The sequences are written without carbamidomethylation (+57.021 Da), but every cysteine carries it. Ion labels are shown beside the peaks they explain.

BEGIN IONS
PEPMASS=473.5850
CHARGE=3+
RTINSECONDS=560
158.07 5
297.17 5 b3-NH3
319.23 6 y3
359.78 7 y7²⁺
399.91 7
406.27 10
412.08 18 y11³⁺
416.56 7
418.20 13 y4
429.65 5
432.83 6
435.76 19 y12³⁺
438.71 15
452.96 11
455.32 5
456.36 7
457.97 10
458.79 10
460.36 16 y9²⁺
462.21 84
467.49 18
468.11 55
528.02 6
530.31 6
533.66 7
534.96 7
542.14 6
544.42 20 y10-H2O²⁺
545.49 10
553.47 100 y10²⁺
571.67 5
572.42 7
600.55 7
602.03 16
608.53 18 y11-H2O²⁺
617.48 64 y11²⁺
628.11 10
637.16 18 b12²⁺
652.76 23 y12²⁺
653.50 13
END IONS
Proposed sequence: NAKWSNGDKVTAK
ID confidence: 0.99
Elemental formula: C61H99N19O20; Monoisotopic mass: 1417.7314 Da; Error: +1.3 ppm; Intensity explained: 48%; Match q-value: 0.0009; From protein: Oligopeptide ABC transporter, substrate binding protein (oppA, F9UN51); Measured neutral mass: 1417.733 Da

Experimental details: The sample analysed here came from Lactiplantibacillus plantarum WCFS1. Sample details: strain: WCFS1; material: culture supernatant proteins; medium: chemically defined medium; extract: TCA precipitation, SDS-PAGE gel slices; genotype: lgt deletion mutant; fraction: gel slice 5. Cleavage enzyme: trypsin. The peptide ions were fragmented by CID; the mass spectrometer was LTQ Orbitrap. Fragment m/z values are accurate only to about 0.5.